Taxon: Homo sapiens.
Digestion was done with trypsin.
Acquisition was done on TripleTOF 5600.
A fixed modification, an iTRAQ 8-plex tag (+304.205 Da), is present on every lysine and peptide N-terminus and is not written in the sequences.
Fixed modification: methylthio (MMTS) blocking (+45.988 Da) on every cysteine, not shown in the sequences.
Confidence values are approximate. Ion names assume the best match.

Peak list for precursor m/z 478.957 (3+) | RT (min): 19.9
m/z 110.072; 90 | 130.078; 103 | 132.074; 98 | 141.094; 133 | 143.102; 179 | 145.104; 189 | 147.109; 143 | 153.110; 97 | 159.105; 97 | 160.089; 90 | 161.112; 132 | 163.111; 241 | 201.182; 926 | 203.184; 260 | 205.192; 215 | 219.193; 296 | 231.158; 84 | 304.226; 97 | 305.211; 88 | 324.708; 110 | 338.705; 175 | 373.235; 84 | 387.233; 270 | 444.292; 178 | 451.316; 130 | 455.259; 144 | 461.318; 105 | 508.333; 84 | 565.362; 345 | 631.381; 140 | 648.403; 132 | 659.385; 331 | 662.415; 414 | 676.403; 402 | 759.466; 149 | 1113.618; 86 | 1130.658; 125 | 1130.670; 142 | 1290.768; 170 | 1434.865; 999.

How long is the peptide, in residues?
8 residues in total.

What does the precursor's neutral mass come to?
1433.849 Da; that is (m/z − 1.00728) times 3.

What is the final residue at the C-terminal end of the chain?
Residue: lysine (K).

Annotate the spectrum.
- 231.16: b_1++
- 305.21: cleaved tag
- 338.71: b_3++
- 387.23: b_4++
- 451.32: y_1
- 455.26: b_6-H2O++
- 461.32: b_1
- 508.33: y_2
- 565.36: y_3
- 648.40: a_3
- 659.39: b_3-NH3
- 662.42: y_4
- 676.40: b_3
- 759.47: y_5
- 1434.87: precursor

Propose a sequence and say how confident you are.
RTNPPGGK [0.99]